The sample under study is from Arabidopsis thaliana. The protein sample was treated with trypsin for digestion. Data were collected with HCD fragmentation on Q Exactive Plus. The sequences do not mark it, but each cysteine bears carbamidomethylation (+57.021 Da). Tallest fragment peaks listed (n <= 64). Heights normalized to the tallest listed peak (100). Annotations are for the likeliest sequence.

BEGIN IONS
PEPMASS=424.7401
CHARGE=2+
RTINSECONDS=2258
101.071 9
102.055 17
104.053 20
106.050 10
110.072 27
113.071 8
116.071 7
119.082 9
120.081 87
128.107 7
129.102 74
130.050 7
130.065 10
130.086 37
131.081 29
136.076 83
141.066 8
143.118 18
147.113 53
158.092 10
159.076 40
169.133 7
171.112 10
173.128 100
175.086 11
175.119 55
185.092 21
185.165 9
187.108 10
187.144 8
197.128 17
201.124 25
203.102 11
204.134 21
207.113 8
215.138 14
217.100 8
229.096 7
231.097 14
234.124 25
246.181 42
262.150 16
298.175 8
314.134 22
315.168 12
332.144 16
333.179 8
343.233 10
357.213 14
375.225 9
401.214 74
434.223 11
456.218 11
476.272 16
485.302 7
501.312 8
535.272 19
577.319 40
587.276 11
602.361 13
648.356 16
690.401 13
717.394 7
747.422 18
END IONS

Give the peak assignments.
147.113 y1 | 246.181 y2 | 375.225 y3 | 476.272 y4 | 577.319 y5 | 690.401 y6 | 747.422 y7 | 159.076 b2 | 129.102 y1-H2O | 130.086 y1-NH3 | 357.213 y3-H2O | 141.066 b2-H2O | 131.081 a2 | 314.134 int. TTE-H2O | 332.144 int. TTE | 102.055 imm. E

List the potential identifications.
- TGLTTEVK, probability 99%

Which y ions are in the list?
y1, y2, y3, y4, y5, y6 and y7.

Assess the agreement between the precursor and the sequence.
We calculate m/z 424.7398, so the error is +0.6 ppm.